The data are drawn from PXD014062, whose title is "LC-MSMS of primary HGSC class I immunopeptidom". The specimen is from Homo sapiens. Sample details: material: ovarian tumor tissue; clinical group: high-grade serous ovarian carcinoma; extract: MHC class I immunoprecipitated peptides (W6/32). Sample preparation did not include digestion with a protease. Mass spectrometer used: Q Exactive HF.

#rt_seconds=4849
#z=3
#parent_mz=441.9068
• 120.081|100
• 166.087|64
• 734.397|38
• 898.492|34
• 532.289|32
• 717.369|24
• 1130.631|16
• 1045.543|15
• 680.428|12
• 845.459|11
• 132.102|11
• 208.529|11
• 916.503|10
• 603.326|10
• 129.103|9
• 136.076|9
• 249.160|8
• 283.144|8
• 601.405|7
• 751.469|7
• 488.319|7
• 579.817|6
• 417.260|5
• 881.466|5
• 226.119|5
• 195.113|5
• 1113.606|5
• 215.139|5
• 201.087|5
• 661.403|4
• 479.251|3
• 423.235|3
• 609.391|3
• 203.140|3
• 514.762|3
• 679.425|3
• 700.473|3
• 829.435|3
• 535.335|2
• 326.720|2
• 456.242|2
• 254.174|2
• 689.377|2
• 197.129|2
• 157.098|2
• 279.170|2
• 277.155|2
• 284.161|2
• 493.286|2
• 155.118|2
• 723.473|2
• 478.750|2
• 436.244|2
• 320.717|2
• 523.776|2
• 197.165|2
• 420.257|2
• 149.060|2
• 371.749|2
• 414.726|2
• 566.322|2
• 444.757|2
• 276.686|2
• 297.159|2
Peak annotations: 166.087 (y1 +F), 279.170 (y2 +L), 479.251 (y4 +AE), 417.260 (b3 +RLF), 532.289 (b4 +D), 603.326 (b5 +A), 717.369 (b6 +N), 845.459 (b7 +K), 423.235 (b7^2), 916.503 (b8 +A), 1045.543 (b9 +E), 579.817 (b10^2 +L), 414.726 (b7-NH3^2), 898.492 (b8-H2O), 514.762 (b9-NH3^2), 689.377 (a6), 201.087 (AE internal), 120.081 (immonium F)
First choice: RLFDANKAELF, very high, 99%
Mods: none
Chemical formula: C61H94N16O17
Bonds covered: 8 of 10
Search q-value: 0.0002
Protein match: Spectrin beta chain, non-erythrocytic 1 (SPTBN1, Q01082)
Residues: 1375-1385
Protein's organism: Homo sapiens
Measured neutral mass: 1322.699 Da
Stretches of unproven order: R1-F3